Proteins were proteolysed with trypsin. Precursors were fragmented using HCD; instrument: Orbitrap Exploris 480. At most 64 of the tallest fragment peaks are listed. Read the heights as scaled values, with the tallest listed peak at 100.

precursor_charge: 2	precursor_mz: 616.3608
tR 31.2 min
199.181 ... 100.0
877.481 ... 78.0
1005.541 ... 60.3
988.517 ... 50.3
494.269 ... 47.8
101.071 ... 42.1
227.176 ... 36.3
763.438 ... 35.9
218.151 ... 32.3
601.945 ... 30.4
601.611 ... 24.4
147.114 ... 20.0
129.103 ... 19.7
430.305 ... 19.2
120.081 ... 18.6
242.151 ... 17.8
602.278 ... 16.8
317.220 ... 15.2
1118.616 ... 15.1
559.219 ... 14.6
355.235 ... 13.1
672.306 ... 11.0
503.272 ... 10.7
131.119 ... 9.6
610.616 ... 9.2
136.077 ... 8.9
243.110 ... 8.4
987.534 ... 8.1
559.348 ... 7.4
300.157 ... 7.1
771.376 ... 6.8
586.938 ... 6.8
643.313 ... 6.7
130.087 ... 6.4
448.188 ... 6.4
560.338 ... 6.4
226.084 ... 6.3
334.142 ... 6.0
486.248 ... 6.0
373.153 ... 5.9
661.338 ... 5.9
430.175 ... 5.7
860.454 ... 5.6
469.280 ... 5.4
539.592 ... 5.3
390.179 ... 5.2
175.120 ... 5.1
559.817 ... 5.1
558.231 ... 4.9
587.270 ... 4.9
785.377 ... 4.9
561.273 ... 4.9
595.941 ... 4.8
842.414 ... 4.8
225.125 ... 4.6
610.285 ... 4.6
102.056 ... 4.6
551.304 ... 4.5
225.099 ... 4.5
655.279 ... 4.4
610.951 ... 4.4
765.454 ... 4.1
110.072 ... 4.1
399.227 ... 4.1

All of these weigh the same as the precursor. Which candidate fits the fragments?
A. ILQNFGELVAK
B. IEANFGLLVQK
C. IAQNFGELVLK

A

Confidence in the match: 0.99
What each peak is: {"imm. Q": 101.07, "imm. E": 102.06, "imm. F": 120.08, "y1-H2O": 129.10, "y1-NH3": 130.09, "y1": 147.11, "a2": 199.18, "y2": 218.15, "b2": 227.18, "internal LQ": 242.15, "internal QN": 243.11, "internal GEL": 300.16, "y3": 317.22, "internal FGE": 334.14, "b3": 355.24, "internal QNF": 390.18, "internal GELV": 399.23, "y4": 430.31, "internal NFGE": 448.19, "b4": 469.28, "y9-H2O^2+": 494.27, "y9^2+": 503.27, "y10-NH3^2+": 551.30, "y5": 559.35, "y10^2+": 559.82, "y7": 763.44, "y8-NH3": 860.45, "y8": 877.48, "y9-H2O": 987.53, "y9-NH3": 988.52, "y9": 1005.54, "y10": 1118.62}